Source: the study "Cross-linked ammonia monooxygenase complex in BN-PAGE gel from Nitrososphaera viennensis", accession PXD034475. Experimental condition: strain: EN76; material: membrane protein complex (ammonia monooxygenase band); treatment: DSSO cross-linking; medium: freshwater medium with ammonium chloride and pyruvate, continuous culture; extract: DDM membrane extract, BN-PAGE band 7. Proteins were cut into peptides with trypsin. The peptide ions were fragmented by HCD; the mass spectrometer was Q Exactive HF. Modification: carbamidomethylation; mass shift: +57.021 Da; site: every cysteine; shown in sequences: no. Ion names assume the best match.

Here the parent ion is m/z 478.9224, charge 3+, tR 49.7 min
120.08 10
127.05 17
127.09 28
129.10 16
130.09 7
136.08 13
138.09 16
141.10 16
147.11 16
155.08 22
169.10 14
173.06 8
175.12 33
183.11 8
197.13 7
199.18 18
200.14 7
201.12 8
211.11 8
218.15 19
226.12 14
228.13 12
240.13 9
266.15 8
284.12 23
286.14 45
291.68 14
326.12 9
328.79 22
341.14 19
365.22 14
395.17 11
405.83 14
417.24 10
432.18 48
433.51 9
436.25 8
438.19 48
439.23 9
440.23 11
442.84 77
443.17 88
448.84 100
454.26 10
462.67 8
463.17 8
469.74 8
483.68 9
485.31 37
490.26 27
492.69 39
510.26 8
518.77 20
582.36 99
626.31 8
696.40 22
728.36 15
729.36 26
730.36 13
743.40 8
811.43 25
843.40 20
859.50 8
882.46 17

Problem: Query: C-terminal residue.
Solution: K (lysine).

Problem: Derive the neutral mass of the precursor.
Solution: The neutral mass is 1433.745 Da, from (m/z − 1.00728) × 3.

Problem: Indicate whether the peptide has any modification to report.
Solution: None.

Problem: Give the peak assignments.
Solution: 147.11 [y1]; 218.15 [y2]; 485.31 [y5]; 582.36 [y6]; 291.68 [y6^2]; 696.40 [y7]; 811.43 [y8]; 882.46 [y9]; 490.26 [y10^2]; 518.77 [y11^2]; 173.06 [b2]; 286.14 [b3]; 129.10 [y1-H2O]; 130.09 [y1-NH3]; 200.14 [y2-H2O]; 201.12 [y2-NH3]; 510.26 [y11-NH3^2]; 226.12 [internal GPA]; 266.15 [internal PPA]; 284.12 [internal PAD]; 341.14 [internal GPAD]; 365.22 [internal PPAV]; 436.25 [internal PPAVA]

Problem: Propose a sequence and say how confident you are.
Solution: {"GDIIGPADNPPAVAK": 0.99}

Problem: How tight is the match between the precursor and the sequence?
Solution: The calculated value is m/z 478.9244, and the resulting error is -4.2 ppm.

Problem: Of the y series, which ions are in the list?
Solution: y1, y2, y5, y6, y7, y8, y9, y10 and y11.